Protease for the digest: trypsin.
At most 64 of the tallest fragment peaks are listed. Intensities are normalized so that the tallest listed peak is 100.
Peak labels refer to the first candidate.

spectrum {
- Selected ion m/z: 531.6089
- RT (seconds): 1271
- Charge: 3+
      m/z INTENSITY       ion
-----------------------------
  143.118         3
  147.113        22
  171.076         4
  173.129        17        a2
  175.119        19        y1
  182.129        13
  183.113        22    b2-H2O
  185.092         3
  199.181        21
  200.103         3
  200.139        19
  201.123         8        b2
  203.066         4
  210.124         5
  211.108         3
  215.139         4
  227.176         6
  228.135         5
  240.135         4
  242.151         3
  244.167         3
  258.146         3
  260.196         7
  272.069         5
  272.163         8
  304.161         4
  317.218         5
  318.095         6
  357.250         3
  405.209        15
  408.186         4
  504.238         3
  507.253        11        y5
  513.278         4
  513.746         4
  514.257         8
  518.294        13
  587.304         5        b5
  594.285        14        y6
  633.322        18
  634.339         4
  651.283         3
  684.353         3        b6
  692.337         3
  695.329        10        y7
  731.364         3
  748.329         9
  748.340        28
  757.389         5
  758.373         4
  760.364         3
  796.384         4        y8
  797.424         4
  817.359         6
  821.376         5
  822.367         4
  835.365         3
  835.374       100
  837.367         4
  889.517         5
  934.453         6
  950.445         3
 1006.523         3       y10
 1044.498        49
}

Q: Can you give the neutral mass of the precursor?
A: Evaluating 3 × (m/z − 1.00728) gives 1591.805 Da.

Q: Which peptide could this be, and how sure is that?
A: SLEKEPLTTSGTSSR - 99%
Probably co-isolated: QVSDDLTER/2 at m/z 531.76, with b2 228.14, y2 304.16, y3 405.21, y4 518.29, y5 633.32, y7 835.37, y8 934.45